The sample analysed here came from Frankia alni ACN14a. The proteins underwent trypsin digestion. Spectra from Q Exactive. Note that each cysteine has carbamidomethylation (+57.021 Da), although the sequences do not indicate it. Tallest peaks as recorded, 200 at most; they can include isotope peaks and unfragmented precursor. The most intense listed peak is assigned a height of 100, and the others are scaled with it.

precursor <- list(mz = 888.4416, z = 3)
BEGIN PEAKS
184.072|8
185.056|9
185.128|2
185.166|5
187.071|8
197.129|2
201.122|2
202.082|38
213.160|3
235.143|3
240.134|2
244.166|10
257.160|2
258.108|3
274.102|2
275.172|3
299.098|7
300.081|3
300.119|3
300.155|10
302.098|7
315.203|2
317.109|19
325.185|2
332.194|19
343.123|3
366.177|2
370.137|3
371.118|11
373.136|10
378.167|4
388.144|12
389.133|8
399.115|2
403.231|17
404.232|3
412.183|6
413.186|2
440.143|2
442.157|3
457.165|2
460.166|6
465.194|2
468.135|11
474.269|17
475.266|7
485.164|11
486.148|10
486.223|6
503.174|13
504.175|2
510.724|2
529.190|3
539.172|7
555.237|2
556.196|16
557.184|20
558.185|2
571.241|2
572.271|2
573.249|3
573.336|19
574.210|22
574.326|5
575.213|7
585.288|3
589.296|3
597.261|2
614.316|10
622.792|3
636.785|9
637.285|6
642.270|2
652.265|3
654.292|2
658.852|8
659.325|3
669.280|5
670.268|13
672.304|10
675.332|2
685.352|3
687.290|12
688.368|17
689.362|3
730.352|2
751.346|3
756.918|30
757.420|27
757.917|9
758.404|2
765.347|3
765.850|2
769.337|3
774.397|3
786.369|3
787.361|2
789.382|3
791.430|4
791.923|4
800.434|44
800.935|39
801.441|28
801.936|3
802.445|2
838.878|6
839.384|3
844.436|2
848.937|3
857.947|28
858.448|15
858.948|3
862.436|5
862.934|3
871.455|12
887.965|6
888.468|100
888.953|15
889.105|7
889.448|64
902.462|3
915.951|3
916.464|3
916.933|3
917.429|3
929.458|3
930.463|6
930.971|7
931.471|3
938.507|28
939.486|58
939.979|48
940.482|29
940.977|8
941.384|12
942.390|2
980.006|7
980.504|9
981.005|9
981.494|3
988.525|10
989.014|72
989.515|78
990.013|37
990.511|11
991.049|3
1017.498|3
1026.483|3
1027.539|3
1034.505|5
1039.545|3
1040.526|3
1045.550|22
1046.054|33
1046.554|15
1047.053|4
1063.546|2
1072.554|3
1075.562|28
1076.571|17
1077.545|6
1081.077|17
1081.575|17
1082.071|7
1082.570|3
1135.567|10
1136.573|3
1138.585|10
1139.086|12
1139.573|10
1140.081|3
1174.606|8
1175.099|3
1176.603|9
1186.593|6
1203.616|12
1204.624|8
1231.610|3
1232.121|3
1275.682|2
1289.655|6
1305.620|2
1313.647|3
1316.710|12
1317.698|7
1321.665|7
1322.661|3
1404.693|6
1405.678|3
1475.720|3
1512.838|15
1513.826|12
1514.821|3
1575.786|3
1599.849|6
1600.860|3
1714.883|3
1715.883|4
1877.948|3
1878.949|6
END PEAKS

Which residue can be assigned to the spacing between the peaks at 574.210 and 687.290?
Gap of 113.080 observed, consistent with residue mass 113.084 for leucine or isoleucine (L/I).

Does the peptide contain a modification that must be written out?
No modifications to list.

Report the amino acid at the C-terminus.
Lysine [K].

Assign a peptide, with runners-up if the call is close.
#1 NSDADAIVYDSPVLQHHIDVAAGQK: confident, 99%

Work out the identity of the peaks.
mz,ion
184.072,b2-H2O
185.056,b2-NH3
185.128,internal AI
185.166,internal IV-CO
187.071,internal DA
197.129,internal PV
202.082,b2
213.160,internal IV
257.160,y2-H2O
258.108,internal ADA
274.102,internal SDA
275.172,y2
299.098,b3-H2O
300.081,b3-NH3
300.119,internal DSP
300.155,internal DAI
302.098,internal DAD
317.109,b3
332.194,y3
366.177,internal HID
370.137,b4-H2O
371.118,b4-NH3
373.136,internal DADA
378.167,internal VYD
388.144,b4
389.133,internal SDAD
403.231,y4
404.232,y4 isotope
474.269,y5
485.164,b5-H2O
486.148,b5-NH3
503.174,b5
504.175,b5 isotope
556.196,b6-H2O
557.184,b6-NH3
558.185,b6-NH3 isotope
573.336,y6
574.210,b6
575.213,b6 isotope
658.852,y12 2+
669.280,b7-H2O
670.268,b7-NH3
687.290,b7
688.368,y7
756.918,y14 2+
757.420,y14 2+ isotope
757.917,y14 2+ 2nd isotope
769.337,b8-NH3
786.369,b8
791.430,y15-H2O 2+
800.434,y15 2+
800.935,y15 2+ isotope
801.441,y15 2+ 2nd isotope
801.936,y15 2+ 3rd isotope
848.937,y16-H2O 2+
857.947,y16 2+
858.448,y16 2+ isotope
858.948,y16 2+ 2nd isotope
930.463,y17-H2O 2+
930.971,y17-H2O 2+ isotope
931.471,y17-H2O 2+ 2nd isotope
938.507,y9
939.486,y17 2+
980.006,y18-H2O 2+
980.504,y18-H2O 2+ isotope
981.005,y18-H2O 2+ 2nd isotope
989.014,y18 2+
989.515,y18 2+ isotope
990.013,y18 2+ 2nd isotope
990.511,y18 2+ 3rd isotope
1045.550,y19 2+
1046.054,y19 2+ isotope
1046.554,y19 2+ 2nd isotope
1047.053,y19 2+ 3rd isotope
1072.554,y20-NH3 2+
1075.562,y10
1076.571,y10 isotope
1081.077,y20 2+
1081.575,y20 2+ isotope
1082.071,y20 2+ 2nd isotope
1082.570,y20 2+ 3rd isotope
1138.585,y21 2+
1139.086,y21 2+ isotope
1186.593,y11-NH3
1203.616,y11
1204.624,y11 isotope
1231.610,y23 2+
1232.121,y23 2+ isotope
1316.710,y12
1512.838,y14
1599.849,y15
1600.860,y15 isotope
1714.883,y16
1715.883,y16 isotope
1877.948,y17
1878.949,y17 isotope

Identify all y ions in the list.
y2, y3, y4, y5, y6, y7, y9, y10, y11, y12, y14, y15, y16, y17, y18, y19, y20, y21 and y23.

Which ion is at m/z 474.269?
What appears at m/z 474.269 is y5, namely the last 5 residues (AAGQK), charge 1+.

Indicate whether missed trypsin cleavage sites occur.
No missed cleavages.